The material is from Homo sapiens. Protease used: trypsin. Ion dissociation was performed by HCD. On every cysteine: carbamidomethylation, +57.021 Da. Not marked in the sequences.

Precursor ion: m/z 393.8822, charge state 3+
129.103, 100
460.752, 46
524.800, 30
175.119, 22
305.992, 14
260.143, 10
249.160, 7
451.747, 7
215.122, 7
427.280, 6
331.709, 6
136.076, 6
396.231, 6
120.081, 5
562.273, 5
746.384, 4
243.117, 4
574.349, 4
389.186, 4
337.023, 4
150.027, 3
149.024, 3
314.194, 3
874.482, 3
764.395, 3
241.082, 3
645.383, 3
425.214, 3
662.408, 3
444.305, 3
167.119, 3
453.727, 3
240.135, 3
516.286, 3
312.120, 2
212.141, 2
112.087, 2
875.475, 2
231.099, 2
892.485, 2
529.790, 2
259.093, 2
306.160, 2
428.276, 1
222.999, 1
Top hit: MKEEAFLRR
ID confidence: near certain
Alternative assignments: none in contention
Modifications: none | Theoretical neutral mass: 1178.6230 Da | Mass error: +1.5 ppm | Bond coverage: 7 of 8 | Order not shown by the fragments: A5-F6
Labelled peaks: 460.752 -> y7(2+) | 524.800 -> y8(2+) | 175.119 -> y1 | 260.143 -> b2 | 451.747 -> y7-18(2+) | 427.280 -> y3-17 | 331.709 -> y5(2+) | 396.231 -> y6(2+) | 120.081 -> F immonium | 243.117 -> b2-17 | 574.349 -> y4-17 | 389.186 -> b3 | 314.194 -> y2-17 | 241.082 -> EE-18 internal | 645.383 -> y5-17 | 425.214 -> b7(2+) | 662.408 -> y5 | 444.305 -> y3 | 516.286 -> y8-17(2+) | 112.087 -> R-17 immonium | 231.099 -> EE-28 internal | 259.093 -> EE internal